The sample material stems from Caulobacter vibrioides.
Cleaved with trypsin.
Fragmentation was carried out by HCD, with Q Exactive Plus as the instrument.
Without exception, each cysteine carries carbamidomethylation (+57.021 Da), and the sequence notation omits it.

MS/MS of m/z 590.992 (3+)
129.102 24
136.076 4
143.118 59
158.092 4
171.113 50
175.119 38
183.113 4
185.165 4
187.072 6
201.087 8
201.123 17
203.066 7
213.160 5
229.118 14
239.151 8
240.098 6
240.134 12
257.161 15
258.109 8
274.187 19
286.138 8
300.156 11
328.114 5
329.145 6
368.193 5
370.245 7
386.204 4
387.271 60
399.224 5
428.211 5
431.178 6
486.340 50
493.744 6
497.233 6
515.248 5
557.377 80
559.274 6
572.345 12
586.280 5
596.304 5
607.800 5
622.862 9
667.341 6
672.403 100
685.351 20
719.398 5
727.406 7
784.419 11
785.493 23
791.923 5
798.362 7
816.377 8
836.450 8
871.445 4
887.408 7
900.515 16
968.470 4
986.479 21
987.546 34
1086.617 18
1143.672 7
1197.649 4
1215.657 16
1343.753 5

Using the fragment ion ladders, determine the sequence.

For the precursor at m/z 590.992 in charge state 3+, the neutral mass is 1769.954 Da.

y ladder as read from the C-terminus, with water plus a proton (19.018) as the base:
y1 175.119: +156.101 = R
y2 274.187: +99.068 = V
y3 387.271: +113.084 = L/I
y4 486.340: +99.069 = V
y5 557.377: +71.037 = A
y6 672.403: +115.026 = D
y7 785.493: +113.090 = L/I
y8 900.515: +115.022 = D
y9 987.546: +87.031 = S
y10 1086.617: +99.071 = V
y11 1215.657: +129.040 = E
y12 1343.753: +128.096 = K
From the final y ion to the whole peptide (MH+): 427.21 = a gap, not read here

We read the b series from the N-terminus, starting from a proton (1.007):
b2 171.113: +170.106 = maybe A + V, or G + L/I; order not shown
b3 300.156: +129.043 = E
b4 428.211: +128.055 = Q
b6 685.351: +257.140 = maybe E + K, or R + T; order not shown
b7 784.419: +99.068 = V
b8 871.445: +87.026 = S
b9 986.479: +115.034 = D

From these steps alone: [170.106]EQKEVSDLDAVLVR. Read L as L or I.

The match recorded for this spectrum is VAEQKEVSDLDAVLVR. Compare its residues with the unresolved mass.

Gap 170.106 -> VA (170.106)
Calculated mass 1769.952 Da; observed 1769.954 Da.

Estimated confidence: high
Peaks accounted for:
* 143.118 = a2
* 158.092 = y1-NH3
* 171.113 = b2
* 175.119 = y1
* 185.165 = VL-CO internal
* 187.072 = DA internal
* 201.087 = AE internal
* 201.123 = EV-CO internal
* 203.066 = SD internal
* 213.160 = VL internal
* 229.118 = EV internal
* 240.098 = EQ-H2O internal
* 257.161 = y2-NH3
* 258.109 = EQ internal
* 274.187 = y2
* 286.138 = DAV internal
* 300.156 = b3
* 329.145 = AEQ internal
* 368.193 = EQK-H2O internal
* 370.245 = y3-NH3
* 386.204 = EQK internal
* 387.271 = y3
* 399.224 = LDAV internal
* 428.211 = b4
* 431.178 = EVSD internal
* 486.340 = y4
* 493.744 = b9^2+
* 515.248 = EQKE internal
* 557.377 = y5
* 607.800 = b11^2+
* 667.341 = b6-H2O
* 672.403 = y6
* 685.351 = b6
* 727.406 = y13-H2O^2+
* 784.419 = b7
* 785.493 = y7
* 791.923 = y14-H2O^2+
* 836.450 = y15^2+
* 871.445 = b8
* 900.515 = y8
* 968.470 = b9-H2O
* 986.479 = b9
* 987.546 = y9
* 1086.617 = y10
* 1197.649 = y11-H2O
* 1215.657 = y11
* 1343.753 = y12